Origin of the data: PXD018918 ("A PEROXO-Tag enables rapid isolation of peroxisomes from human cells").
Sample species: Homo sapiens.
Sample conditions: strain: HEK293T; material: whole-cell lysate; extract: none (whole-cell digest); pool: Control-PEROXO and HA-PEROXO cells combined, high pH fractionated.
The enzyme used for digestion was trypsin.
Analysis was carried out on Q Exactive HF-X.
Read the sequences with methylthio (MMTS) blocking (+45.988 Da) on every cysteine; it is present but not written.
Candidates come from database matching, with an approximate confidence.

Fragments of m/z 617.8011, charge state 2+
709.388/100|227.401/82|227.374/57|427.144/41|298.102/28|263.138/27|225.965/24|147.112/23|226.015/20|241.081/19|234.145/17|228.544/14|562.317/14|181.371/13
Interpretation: (-17.03)-QGEEVFQSLSK - firm
Modifications: cyclisation to pyroglutamate on the N-terminus | Formula: C54H83N13O20 | Calculated mass: 1233.5877 Da | Intensity explained: 46% | Bonds covered: 6 of 10 | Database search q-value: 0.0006 | Protein: Stalled ribosome sensor GCN1 (GCN1, Q92616) | Location: 2624-2634 | Precursor neutral mass: 1233.588 Da
What each peak is:
709.388/100 = y6|227.401/82 = unassigned|227.374/57 = unassigned|427.144/41 = b4|298.102/28 = b3|263.138/27 = unassigned|225.965/24 = unassigned|147.112/23 = y1|226.015/20 = unassigned|241.081/19 = unassigned|234.145/17 = y2|228.544/14 = unassigned|562.317/14 = y5|181.371/13 = unassigned